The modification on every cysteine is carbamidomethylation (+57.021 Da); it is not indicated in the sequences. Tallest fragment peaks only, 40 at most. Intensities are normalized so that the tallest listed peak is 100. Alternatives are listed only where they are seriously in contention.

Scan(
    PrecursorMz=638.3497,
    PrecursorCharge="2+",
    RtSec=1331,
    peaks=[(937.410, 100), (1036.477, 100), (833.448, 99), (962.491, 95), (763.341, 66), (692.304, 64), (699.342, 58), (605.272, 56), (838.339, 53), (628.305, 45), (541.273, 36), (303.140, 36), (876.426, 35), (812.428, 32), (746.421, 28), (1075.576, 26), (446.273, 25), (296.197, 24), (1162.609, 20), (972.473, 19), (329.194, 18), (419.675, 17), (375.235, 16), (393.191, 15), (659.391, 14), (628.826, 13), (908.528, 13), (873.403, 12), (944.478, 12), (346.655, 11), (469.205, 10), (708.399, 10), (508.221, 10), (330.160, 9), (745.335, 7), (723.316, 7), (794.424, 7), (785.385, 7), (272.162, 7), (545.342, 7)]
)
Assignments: 375.235 y3, 446.273 y4, 545.342 y5, 659.391 y6, 746.421 y7, 833.448 y8, 962.491 y9, 1075.576 y10, 1162.609 y11, 944.478 y9-18, 296.197 b3-18, 272.162 internal ASL
Leading candidate: LSIESSNVASLR
Reliability: 0.99
Chemical formula: C53H94N16O20 | Calculated mass: 1274.6830 Da | Mass error: +1.4 ppm | From protein: Lipoprotein (MXAN_0522, Q1DEY2) | Taxon: Myxococcus xanthus | Observed mass: 1274.685 Da

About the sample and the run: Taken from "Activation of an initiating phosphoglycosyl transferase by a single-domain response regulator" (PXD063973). Sample: Myxococcus xanthus DK 1622. Sample details: strain: DK1622 background; material: cells. The enzyme used for digestion was trypsin. Fragmentation by HCD; spectra measured on Orbitrap Exploris 480.